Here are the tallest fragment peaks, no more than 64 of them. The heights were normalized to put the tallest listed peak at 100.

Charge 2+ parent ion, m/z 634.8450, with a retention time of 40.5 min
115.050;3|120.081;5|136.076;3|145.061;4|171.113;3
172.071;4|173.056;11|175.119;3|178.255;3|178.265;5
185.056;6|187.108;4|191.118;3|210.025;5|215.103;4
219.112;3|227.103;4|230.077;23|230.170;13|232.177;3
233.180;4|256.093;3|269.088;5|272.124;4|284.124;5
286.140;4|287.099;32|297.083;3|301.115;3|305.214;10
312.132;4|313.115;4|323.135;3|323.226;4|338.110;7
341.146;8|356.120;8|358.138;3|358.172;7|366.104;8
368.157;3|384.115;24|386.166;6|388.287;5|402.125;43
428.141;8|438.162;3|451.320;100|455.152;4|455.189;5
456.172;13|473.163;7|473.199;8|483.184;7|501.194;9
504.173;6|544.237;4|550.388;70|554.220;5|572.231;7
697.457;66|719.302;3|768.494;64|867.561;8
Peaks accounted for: 115.050 [internal GG], 120.081 [immonium F], 145.061 [a2], 171.113 [internal VA], 172.071 [internal GGG], 173.056 [b2], 187.108 [internal DV-CO], 191.118 [internal AF-CO], 215.103 [internal DV], 219.112 [internal AF], 230.077 [b3], 269.088 [b4-H2O], 272.124 [internal GDV], 286.140 [internal DVA], 287.099 [b4], 305.214 [tag ion], 384.115 [b5-H2O], 402.125 [b5], 451.320 [y1], 473.199 [a6], 483.184 [b6-H2O], 501.194 [b6], 544.237 [a7], 550.388 [y2], 554.220 [b7-H2O], 572.231 [b7], 697.457 [y3], 719.302 [b8], 768.494 [y4], 867.561 [y5]
Best candidate: DGGGDVAFVK(tmtpro) 99%
PTMs: a TMTpro tag on K10; Elemental formula: C50[13C]7H90N12[15N]2O18; Precursor error: +1.7 ppm; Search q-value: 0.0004; Neutral mass: 1267.675 Da

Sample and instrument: In terms of species, the sample is from Mus musculus. Conditions of this sample: material: heart. Protease for the digest: trypsin. Tandem mass spectra were obtained on Orbitrap Fusion Lumos by means of HCD fragmentation.